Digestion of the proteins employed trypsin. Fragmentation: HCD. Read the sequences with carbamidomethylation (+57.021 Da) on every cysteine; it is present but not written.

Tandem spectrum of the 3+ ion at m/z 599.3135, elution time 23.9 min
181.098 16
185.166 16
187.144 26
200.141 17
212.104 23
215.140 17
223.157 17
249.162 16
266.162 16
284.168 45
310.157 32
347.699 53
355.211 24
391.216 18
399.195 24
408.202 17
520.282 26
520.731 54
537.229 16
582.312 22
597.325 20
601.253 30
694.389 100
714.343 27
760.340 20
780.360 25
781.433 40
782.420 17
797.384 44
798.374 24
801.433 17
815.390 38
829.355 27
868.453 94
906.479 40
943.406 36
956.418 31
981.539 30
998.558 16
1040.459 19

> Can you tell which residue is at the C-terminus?
Lysine (K).

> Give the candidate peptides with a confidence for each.
DNKENLTISSPLEAHK (0.99)

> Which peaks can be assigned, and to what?
187.14 int LT-28, 215.14 int LT, 266.16 y(2)-18, 284.17 y(2), 347.70 y(6)^2, 355.21 y(3), 391.22 y(7)^2, 399.20 b(7)-18^2, 408.20 b(7)^2, 601.25 b(5), 694.39 y(6), 714.34 b(6), 781.43 y(7), 797.38 b(7)-18, 798.37 b(7)-17, 815.39 b(7), 868.45 y(8), 981.54 y(9)

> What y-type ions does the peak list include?
y2, y3, y6, y7, y8 and y9.

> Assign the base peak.
Ion y(6) is the peak at m/z 694.389: the last 6 residues (PLEAHK), charge 1+.